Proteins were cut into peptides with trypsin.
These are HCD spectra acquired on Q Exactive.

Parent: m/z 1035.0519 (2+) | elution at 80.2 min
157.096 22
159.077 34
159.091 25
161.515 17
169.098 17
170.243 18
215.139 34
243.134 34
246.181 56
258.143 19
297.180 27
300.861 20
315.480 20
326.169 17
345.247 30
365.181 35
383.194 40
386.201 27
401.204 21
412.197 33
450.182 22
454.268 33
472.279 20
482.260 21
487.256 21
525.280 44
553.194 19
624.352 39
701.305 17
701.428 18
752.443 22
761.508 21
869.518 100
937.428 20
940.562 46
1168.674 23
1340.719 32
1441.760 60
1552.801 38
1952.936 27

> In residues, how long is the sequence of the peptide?
The peptide is 20 residues long.

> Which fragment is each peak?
[(157.096, "GV internal"), (159.077, "TG internal"), (159.091, "immonium W"), (169.098, "AP internal"), (215.139, "a2+"), (243.134, "b2+"), (246.181, "y2+"), (258.143, "TGV internal"), (326.169, "b3-H2O+"), (345.247, "y3+"), (383.194, "b4-H2O+"), (386.201, "TGVQ internal"), (401.204, "b4+"), (412.197, "PAGW internal"), (482.260, "b5-H2O+"), (525.280, "PAGWI internal"), (624.352, "PAGWIV internal"), (701.428, "y6+"), (869.518, "y8+"), (940.562, "y9+"), (1168.674, "y11+"), (1340.719, "y13+"), (1441.760, "y14+"), (1552.801, "y15-NH3+")]

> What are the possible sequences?
ELTGVQTGDVEAPAGWIVKV (near certain, 99%)

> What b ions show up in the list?
b2 and b4.

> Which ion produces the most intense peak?
The ion at m/z 869.518 is y8+, corresponding to the last 8 residues (PAGWIVKV), charge 1+.

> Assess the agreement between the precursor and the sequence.
Since the calculated m/z is 1035.0493, the error works out to +2.5 ppm.

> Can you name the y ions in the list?
y2, y3, y6, y8, y9, y11, y13 and y14.